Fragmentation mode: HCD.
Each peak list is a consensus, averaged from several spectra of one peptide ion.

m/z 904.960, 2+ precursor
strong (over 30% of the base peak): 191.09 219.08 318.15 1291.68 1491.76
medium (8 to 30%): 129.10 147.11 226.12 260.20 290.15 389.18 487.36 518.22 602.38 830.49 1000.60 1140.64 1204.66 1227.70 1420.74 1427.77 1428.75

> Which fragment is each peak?
y1 +K (147.11), y2 +I (260.20), y4 +KV (487.36), y5 +D (602.38), y7 +VE (830.49), y9 +GI (1000.60), y11 +GM(+15.99) (1204.66), y12 +S (1291.68), y13 +E (1420.74), y14 +A (1491.76), b2 +M(+15.99)A (219.08), b3 +V (318.15), b4 +A (389.18), b5 +E (518.22), y1-18 (129.10), y12-64 (1227.70), y14-64 (1427.77), a2 (191.09), a3 (290.15)

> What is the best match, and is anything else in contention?
M(+15.99)AVAESGM(+15.99)GIVEDKVIK
P(correct): 99%

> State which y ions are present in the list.
y1, y2, y4, y5, y7, y9, y11, y12, y13 and y14.